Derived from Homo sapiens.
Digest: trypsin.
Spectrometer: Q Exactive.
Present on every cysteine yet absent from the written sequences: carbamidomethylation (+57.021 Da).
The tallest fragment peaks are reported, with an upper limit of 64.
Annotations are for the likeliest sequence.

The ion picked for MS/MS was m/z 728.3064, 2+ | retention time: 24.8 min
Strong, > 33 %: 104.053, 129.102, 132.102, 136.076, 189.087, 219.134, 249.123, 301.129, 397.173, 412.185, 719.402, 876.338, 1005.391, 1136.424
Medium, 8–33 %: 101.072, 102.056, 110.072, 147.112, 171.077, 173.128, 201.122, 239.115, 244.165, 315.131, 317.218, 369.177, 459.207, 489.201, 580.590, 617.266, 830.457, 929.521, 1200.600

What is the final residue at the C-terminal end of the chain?
Leucine or isoleucine, i.e. L/I.

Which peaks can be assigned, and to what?
132.102 y1 +L, 219.134 y2 +S, 301.129 b2 +YH, 489.201 b4 +TS, 617.266 b5 +Q, 876.338 b8 +SGD, 1005.391 b9 +E, 1136.424 b10 +M, 201.122 y2-H2O, 171.077 internal-TS-H2O, 189.087 internal-TS, 239.115 internal-HT, 101.072 Imm-Q, 102.056 Imm-E, 104.053 Imm-M, 110.072 Imm-H, 136.076 Imm-Y

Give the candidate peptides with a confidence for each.
YHTSQSGDEMTSL [secure, 99%]

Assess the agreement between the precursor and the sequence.
m/z (calc) = 728.3065; error = -0.1 ppm.

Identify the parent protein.
Heat shock protein HSP 90-beta (HSP90AB1, P08238), residues 457 to 469.